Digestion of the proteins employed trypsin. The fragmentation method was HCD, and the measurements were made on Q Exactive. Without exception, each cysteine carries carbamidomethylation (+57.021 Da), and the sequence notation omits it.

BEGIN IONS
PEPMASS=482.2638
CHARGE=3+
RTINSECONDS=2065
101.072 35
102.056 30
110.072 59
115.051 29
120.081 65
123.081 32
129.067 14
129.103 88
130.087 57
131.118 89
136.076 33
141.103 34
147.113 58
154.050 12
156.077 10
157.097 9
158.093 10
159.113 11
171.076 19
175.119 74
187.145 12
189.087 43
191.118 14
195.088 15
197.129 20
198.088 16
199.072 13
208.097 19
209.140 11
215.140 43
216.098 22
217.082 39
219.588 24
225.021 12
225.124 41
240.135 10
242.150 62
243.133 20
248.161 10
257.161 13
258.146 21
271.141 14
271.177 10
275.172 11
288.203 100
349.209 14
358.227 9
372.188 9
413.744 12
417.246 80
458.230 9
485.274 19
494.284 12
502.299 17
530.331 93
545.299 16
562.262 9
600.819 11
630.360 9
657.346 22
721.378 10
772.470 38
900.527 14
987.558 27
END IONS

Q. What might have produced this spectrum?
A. {"LQSESQK(gg)LEIR": "99%"}

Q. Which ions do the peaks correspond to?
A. {"101.07": "Imm-Q", "102.06": "Imm-E", "158.09": "y1-NH3", "175.12": "y1", "225.12": "b2-NH3", "242.15": "b2", "271.18": "y2-NH3", "288.20": "y2", "417.25": "y3", "458.23": "b4", "485.27": "y7-H2O++", "494.28": "y7++", "530.33": "y4", "657.35": "y10-H2O++", "772.47": "y5", "900.53": "y6", "987.56": "y7"}

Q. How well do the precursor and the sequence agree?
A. Calculated m/z: 482.2633; error: +1.0 ppm.

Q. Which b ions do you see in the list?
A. b2 and b4.

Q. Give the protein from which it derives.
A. Conserved oligomeric Golgi complex subunit 6 (COG6, Q9Y2V7), residues 139 to 149.

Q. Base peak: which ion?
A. The m/z 288.203 peak is y2, meaning the last 2 residues (IR), charge 1+.